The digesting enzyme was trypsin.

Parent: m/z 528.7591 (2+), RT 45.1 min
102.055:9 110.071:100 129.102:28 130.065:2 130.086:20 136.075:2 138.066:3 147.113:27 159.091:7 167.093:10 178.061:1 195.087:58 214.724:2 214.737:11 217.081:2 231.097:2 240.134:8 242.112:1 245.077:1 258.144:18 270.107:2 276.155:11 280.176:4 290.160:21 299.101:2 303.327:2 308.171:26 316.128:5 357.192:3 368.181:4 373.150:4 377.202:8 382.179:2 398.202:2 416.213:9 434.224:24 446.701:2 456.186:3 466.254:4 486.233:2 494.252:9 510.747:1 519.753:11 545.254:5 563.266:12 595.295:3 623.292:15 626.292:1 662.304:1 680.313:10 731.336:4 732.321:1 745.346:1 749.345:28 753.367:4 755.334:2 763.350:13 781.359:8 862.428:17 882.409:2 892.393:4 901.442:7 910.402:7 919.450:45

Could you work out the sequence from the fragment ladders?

Precursor m/z = 528.7591, charge = 2+, neutral mass = 1055.504 Da.

The y-ion series, read from the C-terminus, with a start of 19.018 (water plus a proton):
y1 147.113: +128.095 = K
y2 276.155: +129.042 = E
y3 377.202: +101.047 = T
y4 434.224: +57.022 = G
y5 563.266: +129.042 = E
y6 749.345: +186.079 = W
y7 862.428: +113.083 = L/I
y8 919.450: +57.022 = G
From the last y ion up to MH+: 137.06 = H

b-ion ladder, read starting at the N-terminus, from a single proton (1.007):
b2 195.087: +194.080 = a mass that would fit G + H
b3 308.171: +113.084 = L/I
b4 494.252: +186.081 = W
b5 623.292: +129.040 = E
b6 680.313: +57.021 = G
b7 781.359: +101.046 = T
b8 910.402: +129.043 = E
Last b ion to MH+ minus water: 128.10 = K

The peptide matched here is HGIWEGTEK; its mass is calculated as 1055.504 Da. The masses do not tell L from I, so that choice is not read from the ladders.

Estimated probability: 0.99
Fragment matches: immonium E at 102.055, immonium H at 110.071, y1-H2O at 129.102, y1-NH3 at 130.086, y1 at 147.113, immonium W at 159.091, a2 at 167.093, b2 at 195.087, int(TE) at 231.097, y2-H2O at 258.144, y2 at 276.155, a3 at 280.176, b3-H2O at 290.160, b3 at 308.171, int(WE) at 316.128, int(GIW) at 357.192, int(WEG) at 373.150, y3 at 377.202, b7-H2O^2 at 382.179, y4-H2O at 416.213, y4 at 434.224, b8-H2O^2 at 446.701, a4 at 466.254, int(GIWE) at 486.233, b4 at 494.252, p-H2O^2 at 519.753, y5-H2O at 545.254, y5 at 563.266, a5 at 595.295, b5 at 623.292, b6-H2O at 662.304, b6 at 680.313, y6-H2O at 731.336, y6-NH3 at 732.321, y6 at 749.345, a7 at 753.367, b7-H2O at 763.350, b7 at 781.359, y7 at 862.428, a8 at 882.409, b8-H2O at 892.393, y8-H2O at 901.442, b8 at 910.402, y8 at 919.450